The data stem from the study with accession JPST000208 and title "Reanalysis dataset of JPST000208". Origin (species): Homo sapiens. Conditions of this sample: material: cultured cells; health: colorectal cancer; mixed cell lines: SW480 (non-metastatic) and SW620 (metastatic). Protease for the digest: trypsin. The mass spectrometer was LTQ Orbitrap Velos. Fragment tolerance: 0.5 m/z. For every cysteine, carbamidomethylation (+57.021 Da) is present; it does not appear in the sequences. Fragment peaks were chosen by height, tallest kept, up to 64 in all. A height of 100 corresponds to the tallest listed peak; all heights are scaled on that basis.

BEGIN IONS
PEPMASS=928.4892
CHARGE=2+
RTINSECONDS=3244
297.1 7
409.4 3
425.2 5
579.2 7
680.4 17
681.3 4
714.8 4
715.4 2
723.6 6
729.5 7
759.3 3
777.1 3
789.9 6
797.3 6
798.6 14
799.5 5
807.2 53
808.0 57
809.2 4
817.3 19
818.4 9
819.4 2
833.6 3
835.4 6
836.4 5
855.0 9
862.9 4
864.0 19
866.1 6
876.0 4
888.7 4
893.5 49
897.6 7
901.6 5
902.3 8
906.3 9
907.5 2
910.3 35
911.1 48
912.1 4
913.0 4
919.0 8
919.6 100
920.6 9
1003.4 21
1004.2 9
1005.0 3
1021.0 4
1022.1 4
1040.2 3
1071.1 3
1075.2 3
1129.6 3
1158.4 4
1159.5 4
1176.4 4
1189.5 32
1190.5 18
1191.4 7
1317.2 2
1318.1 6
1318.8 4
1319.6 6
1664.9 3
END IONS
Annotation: {"prec-H2O++": 919.6, "y13++": 807.2, "y9+": 1189.5, "y8+": 1003.4, "y7+": 817.3, "y14++": 864.0, "y9+ isotope": 1190.5, "y6+": 680.4, "y13-H2O++": 798.6, "y14-H2O++": 855.0, "y7+ isotope": 818.4, "y8+ isotope": 1004.2, "y5+": 579.2, "b7-H2O+": 835.4, "b9-NH3+": 1159.5, "b9+": 1176.4, "y6+ isotope": 681.3}
Match: ELPAQKWWHTGALYR
Probability correct: 99%
Lower-ranked matches: none close
Mods: none | Error: +5.9 ppm | Share of listed intensity explained: 47% | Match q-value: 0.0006 | Residues the ladder does not order: P3-K6, G11-R15